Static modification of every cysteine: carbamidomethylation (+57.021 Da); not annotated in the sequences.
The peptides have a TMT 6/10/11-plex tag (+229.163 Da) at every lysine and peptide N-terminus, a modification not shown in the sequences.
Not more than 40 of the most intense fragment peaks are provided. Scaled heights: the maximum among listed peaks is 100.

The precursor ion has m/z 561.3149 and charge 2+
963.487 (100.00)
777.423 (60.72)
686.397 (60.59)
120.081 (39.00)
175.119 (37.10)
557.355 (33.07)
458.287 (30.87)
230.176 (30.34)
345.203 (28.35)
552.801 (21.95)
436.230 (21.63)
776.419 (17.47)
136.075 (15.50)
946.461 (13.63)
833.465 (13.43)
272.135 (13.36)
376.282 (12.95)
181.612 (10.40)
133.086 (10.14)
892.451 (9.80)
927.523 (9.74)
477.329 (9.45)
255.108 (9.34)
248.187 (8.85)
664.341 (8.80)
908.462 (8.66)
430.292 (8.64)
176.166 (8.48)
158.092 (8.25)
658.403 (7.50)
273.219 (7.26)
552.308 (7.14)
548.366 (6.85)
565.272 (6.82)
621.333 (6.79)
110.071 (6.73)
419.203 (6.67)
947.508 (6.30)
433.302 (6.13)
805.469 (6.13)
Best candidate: DLVEFNR [0.99]
Mods: only the fixed ones | Molecular formula: C47[13C]4H81N12[15N]O15 | Mass error: +6.5 ppm | Explained intensity: 58% | Cleavages seen: 6 of 6 | Protein: UDP-galactopyranose mutase (glf, P37747) | Location: 71-77 | Organism: Escherichia coli | Observed mass: 1120.615 Da | Specificity: one end was not made by the enzyme | Stretches of unproven order: none
What each peak is: imm F = 120.081, y1-NH3 = 158.092, y1 = 175.119, y2-NH3 = 272.135, b1 = 345.203, y3-NH3 = 419.203, a2 = 430.292, y3 = 436.230, b2 = 458.287, precursor-H2O++ = 552.308, precursor-NH3++ = 552.801, b3 = 557.355, y4 = 565.272, a4 = 658.403, y5 = 664.341, b4 = 686.397, y6 = 777.423, a5 = 805.469, b5 = 833.465, b6 = 947.508

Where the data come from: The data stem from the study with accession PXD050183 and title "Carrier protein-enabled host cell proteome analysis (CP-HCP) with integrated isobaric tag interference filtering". Sample: Escherichia coli. The sample: strain: DH5-alpha; material: cell lysate digest; medium: LB broth. Proteins were proteolysed with trypsin. How were the spectra acquired? On Orbitrap Fusion, using HCD.